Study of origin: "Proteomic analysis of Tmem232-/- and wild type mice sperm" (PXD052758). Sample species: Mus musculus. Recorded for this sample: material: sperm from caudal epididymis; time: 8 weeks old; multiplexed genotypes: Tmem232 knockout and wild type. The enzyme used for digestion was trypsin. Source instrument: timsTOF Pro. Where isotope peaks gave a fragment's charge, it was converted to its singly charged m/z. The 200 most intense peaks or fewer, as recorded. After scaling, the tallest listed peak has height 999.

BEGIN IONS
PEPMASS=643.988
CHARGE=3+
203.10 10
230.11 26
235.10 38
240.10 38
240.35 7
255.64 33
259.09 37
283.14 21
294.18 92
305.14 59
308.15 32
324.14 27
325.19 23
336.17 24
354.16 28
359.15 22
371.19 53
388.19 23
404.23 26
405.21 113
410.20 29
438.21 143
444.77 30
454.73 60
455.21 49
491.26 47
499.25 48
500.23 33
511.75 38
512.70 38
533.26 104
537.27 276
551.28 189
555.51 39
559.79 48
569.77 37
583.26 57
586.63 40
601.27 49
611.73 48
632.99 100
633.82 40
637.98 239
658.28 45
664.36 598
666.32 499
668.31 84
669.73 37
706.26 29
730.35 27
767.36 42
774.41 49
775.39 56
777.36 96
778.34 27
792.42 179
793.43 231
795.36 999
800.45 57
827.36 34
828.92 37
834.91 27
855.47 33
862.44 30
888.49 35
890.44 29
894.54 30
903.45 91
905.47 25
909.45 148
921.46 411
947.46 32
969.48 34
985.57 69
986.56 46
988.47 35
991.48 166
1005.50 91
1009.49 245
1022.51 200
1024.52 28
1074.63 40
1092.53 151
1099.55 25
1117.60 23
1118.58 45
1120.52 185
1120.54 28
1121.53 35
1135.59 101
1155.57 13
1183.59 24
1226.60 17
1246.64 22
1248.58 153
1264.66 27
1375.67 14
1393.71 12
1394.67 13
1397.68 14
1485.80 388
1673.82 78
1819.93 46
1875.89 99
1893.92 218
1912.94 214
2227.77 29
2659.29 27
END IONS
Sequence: HTQAVEELTEQLEQFK
Certainty: 0.99
Other candidates: none in contention
Modifications: none
Chemical formula: C84H132N22O30
Calculated mass: 1928.9480 Da
Bond coverage: 10 of 15
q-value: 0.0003
Taxon: Mus musculus
Neutral mass: 1928.942 Da
Peak identities: y2 = 294.18, int(EQL) = 371.19, y3-H2O = 404.23, y3-NH3 = 405.21, b4 = 438.21, b8^2 = 454.73, int(QLEQ) = 499.25, int(EQLE) = 500.23, y8^2 = 511.75, y4-H2O = 533.26, b5 = 537.27, y4 = 551.28, y9-NH3^2 = 559.79, b10^2 = 569.77, precursor-H2O^3 = 637.98, y5 = 664.36, b6 = 666.32, a7 = 767.36, y6-H2O = 774.41, y6-NH3 = 775.39, b7-H2O = 777.36, b7-NH3 = 778.34, y6 = 792.42, b7 = 795.36, b8-H2O = 890.44, y7-H2O = 903.45, y7 = 921.46, b9-H2O = 991.48, y8-NH3 = 1005.50, b9 = 1009.49, y8 = 1022.51, y9-NH3 = 1118.58, b10-H2O = 1120.52, b10-H2O iso1 = 1121.53, y9 = 1135.59, y10-H2O = 1246.64, b11-H2O = 1248.58, y11-H2O = 1375.67, y14-H2O = 1673.82